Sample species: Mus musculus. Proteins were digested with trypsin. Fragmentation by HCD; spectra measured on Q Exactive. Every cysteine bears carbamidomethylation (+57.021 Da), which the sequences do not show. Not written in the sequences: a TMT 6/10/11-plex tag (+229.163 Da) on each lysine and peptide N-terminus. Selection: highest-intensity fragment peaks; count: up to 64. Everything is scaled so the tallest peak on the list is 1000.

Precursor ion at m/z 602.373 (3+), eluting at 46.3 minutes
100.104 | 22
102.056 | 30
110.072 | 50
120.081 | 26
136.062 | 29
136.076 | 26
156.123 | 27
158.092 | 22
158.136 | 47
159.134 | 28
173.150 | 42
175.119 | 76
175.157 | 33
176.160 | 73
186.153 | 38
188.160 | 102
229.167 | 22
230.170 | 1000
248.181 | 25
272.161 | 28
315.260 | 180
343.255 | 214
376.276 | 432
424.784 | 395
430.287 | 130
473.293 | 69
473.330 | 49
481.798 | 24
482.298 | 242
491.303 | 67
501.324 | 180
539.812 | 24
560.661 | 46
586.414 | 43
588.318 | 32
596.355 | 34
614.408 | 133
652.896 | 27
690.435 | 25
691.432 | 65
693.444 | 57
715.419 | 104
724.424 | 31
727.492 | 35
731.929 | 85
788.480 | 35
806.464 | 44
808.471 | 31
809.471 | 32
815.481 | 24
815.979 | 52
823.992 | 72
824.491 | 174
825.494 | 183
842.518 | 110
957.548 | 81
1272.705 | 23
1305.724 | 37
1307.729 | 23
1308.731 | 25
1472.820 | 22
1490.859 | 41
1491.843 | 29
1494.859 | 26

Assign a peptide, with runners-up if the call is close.
ISALLDDKDK - very high, 99%

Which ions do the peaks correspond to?
- 230.170: intact tag
- 376.276: y1
- 424.784: y3 2+
- 482.298: y4 2+
- 343.255: b1
- 315.260: a1
- 501.324: b3
- 614.408: b4
- 430.287: b2
- 842.518: b6
- 715.419: b9 2+
- 731.929: y9 2+
- 957.548: b7
- 473.293: y2-H2O
- 491.303: y2
- 473.330: a3
- 586.414: a4
- 727.492: b5
- 596.355: y6 2+
- 588.318: internal DDK
- 272.161: internal SAL
- 652.896: y7 2+
- 539.812: y5 2+

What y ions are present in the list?
y1, y2, y3, y4, y5, y6, y7 and y9.

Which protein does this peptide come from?
Protein phosphatase 1 regulatory subunit 12B (Ppp1r12b, Q8BG95), residues 476 to 485.

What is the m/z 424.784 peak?
The ion y3 2+ accounts for m/z 424.784: the last 3 residues (KDK), charge 2+.

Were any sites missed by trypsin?
Missed cleavages: 1; C-terminal to K8.